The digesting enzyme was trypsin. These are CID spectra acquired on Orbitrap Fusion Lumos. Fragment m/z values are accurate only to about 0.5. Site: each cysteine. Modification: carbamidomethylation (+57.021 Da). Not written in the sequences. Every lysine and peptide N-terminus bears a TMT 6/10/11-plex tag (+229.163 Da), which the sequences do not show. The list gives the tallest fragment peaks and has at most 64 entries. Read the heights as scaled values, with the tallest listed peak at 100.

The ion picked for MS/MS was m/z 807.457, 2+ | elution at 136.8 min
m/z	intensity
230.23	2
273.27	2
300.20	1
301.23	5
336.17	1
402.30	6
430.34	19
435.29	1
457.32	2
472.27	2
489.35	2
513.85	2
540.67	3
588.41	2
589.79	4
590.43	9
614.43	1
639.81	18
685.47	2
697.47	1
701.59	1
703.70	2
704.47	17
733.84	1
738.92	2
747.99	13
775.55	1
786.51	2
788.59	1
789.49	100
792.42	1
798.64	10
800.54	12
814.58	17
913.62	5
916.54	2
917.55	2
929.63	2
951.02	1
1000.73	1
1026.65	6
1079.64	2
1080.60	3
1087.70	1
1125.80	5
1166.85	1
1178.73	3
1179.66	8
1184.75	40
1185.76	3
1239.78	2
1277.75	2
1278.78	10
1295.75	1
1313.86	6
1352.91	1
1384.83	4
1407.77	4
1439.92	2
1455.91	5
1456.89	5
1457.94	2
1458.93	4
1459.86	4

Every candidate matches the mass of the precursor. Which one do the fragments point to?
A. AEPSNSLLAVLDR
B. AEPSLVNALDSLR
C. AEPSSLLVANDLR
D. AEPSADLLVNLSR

D, namely AEPSADLLVNLSR.

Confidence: 99%
Peak annotations: 1184.75 y11; 430.34 b2; 814.58 y7; 800.54 b6; 798.64 precursor-H2O++; 402.30 a2; 1026.65 b8; 1313.86 y12; 913.62 b7; 1125.80 b9; 301.23 b1; 1185.76 y11 isotope; 1239.78 b10; 273.27 a1; 489.35 y4; 929.63 y8; 588.41 y5